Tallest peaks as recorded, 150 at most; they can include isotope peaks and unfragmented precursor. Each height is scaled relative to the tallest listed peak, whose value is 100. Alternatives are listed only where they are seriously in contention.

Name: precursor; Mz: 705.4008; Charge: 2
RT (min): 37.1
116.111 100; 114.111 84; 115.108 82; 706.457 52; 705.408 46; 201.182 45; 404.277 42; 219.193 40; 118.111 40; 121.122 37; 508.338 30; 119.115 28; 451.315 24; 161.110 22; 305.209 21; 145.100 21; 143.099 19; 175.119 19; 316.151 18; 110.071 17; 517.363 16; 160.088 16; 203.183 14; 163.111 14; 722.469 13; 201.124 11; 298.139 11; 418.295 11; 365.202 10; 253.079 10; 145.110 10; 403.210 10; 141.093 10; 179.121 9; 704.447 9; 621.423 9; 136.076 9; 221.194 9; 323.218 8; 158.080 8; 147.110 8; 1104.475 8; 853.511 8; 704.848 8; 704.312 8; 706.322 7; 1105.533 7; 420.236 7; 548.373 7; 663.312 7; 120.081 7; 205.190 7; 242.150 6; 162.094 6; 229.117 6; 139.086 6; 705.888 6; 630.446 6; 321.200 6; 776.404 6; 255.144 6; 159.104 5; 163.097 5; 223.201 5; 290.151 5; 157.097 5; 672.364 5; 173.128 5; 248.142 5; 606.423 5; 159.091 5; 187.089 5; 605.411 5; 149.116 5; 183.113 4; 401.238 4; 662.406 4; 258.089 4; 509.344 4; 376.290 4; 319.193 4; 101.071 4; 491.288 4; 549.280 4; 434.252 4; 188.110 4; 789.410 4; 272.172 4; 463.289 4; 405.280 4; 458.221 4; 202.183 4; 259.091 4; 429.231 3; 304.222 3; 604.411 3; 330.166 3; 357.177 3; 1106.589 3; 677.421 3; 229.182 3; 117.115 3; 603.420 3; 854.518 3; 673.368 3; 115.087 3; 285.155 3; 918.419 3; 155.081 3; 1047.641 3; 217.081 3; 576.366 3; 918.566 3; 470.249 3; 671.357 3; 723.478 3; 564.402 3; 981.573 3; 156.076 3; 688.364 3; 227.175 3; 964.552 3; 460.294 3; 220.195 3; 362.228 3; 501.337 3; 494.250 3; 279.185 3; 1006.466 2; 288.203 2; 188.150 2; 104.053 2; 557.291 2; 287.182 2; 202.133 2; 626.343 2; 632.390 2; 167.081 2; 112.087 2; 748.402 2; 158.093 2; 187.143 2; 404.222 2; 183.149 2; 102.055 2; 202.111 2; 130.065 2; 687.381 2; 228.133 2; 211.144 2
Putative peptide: VTDLQMTLGK(itraq8)
Certainty: 99%
Alternative assignments: none close
Modifications: an iTRAQ 8-plex tag on K10
Precursor mass error: -2.3 ppm
Intensity explained: 38%
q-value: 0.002
Source protein: VWFA domain-containing protein (C7M84_015309, A0A423SR00)
Protein positions: 790-799
Organism: Penaeus vannamei
Observed mass: 1408.787 Da
Order not shown by the fragments: V1-T2
What each peak is: 116.111 -> reporter ion | 114.111 -> reporter ion | 115.108 -> reporter ion | 118.111 -> reporter ion | 121.122 -> reporter ion | 508.338 -> y(2) | 119.115 -> reporter ion | 451.315 -> y(1) | 316.151 -> b(3) | 722.469 -> y(4) | 201.124 -> b(2) | 298.139 -> b(3)-H2O | 621.423 -> y(3) | 853.511 -> y(5) | 173.128 -> a(2) | 183.113 -> b(2)-H2O | 401.238 -> a(4) | 509.344 -> y(2) 13C | 101.071 -> immonium Q | 491.288 -> y(6)++ | 429.231 -> b(4) | 117.115 -> reporter ion | 854.518 -> y(5) 13C | 723.478 -> y(4) 13C | 981.573 -> y(6) | 964.552 -> y(6)-NH3 | 104.053 -> immonium M | 557.291 -> b(5)

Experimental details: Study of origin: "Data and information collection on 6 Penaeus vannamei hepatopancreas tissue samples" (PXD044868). The sample analysed here came from Penaeus vannamei. The sample: material: hepatopancreas; treatment: white spot syndrome virus infection; time: 12 h post infection. The protease used was trypsin. Source instrument: Q Exactive HF.